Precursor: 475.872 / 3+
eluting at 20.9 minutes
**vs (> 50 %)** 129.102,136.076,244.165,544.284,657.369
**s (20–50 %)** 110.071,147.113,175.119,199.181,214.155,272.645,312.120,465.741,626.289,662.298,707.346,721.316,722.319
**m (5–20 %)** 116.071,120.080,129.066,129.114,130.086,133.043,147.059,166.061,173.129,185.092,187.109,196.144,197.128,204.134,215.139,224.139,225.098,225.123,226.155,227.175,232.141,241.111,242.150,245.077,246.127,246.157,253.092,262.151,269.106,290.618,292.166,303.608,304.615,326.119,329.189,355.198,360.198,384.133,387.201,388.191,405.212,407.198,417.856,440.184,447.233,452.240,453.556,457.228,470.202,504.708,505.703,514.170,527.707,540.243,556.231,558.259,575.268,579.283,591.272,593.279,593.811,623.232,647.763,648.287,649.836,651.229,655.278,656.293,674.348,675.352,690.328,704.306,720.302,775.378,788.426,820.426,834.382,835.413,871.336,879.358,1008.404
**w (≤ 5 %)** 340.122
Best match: (+43.01)-MHDSHLSSDEPK, probability 0.70
Explained peaks: 129.102 -> y1-H2O, 244.165 -> y2, 110.071 -> imm(H), 662.298 -> y6, 147.113 -> y1, 626.289 -> y11 2+, 775.378 -> y7, 326.119 -> b5 2+, 355.198 -> y3-H2O, 226.155 -> y2-H2O, 651.229 -> b5, 130.086 -> y1-NH3, 575.268 -> y5, 147.059 -> a1, 388.191 -> y7 2+, 514.170 -> b4, 623.232 -> a5, 417.856 -> y11 3+, 470.202 -> precursor-NH3 3+, 187.109 -> y3 2+, 340.122 -> internal-HDS

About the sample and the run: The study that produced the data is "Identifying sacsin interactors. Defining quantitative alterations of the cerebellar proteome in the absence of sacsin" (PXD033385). Species in the dataset: Homo sapiens and Mus musculus. The sample: strain: C57BL/6; material: cerebellum; genotype: Sacs knockout; extract: whole tissue lysate (8 M urea); method: Orbitrap Exploris 480. The digest was prepared with trypsin. The spectra were recorded with HCD fragmentation.